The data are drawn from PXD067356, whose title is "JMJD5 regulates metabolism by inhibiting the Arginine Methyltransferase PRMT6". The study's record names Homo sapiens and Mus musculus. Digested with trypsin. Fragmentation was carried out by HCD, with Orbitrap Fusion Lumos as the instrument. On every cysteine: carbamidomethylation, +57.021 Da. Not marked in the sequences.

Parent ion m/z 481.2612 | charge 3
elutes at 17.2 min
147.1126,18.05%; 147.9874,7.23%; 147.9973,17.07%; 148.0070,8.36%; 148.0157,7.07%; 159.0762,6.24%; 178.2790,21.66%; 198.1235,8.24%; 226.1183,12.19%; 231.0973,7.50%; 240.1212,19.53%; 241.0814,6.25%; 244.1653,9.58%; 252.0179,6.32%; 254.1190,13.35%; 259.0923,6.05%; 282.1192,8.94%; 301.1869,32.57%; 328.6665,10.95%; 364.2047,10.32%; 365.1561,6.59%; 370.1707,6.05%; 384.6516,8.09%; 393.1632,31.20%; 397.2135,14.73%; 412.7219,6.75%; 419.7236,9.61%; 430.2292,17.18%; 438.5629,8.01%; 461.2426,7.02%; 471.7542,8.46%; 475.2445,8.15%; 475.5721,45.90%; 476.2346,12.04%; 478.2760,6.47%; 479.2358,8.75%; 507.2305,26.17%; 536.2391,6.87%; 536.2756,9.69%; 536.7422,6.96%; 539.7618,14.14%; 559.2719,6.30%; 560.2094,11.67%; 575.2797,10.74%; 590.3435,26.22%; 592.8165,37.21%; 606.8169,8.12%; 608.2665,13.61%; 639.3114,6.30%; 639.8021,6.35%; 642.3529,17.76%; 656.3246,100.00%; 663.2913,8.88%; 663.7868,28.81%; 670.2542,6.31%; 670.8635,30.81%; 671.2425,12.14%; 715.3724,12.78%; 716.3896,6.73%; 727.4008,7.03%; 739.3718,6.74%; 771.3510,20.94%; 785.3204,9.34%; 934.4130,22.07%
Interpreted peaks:
| m/z | ion |
|---|---|
| 147.1126 | y1 |
| 159.0762 | b2 |
| 364.2047 | y6++ |
| 590.3435 | y5 |
| 642.3529 | y11++ |
| 670.8635 | y12++ |
| 715.3724 | b7 |
| 727.4008 | y6 |
Putative IDs:
1. TGSERIAHGMRVK (prob. 90%)
Mods: none
Calculated monoisotopic mass: 1440.7620 Da
Explained intensity: 14%
Backbone bonds with an ion: 5 of 12
Order not fixed by the main ion series: S3-A7, G9-V12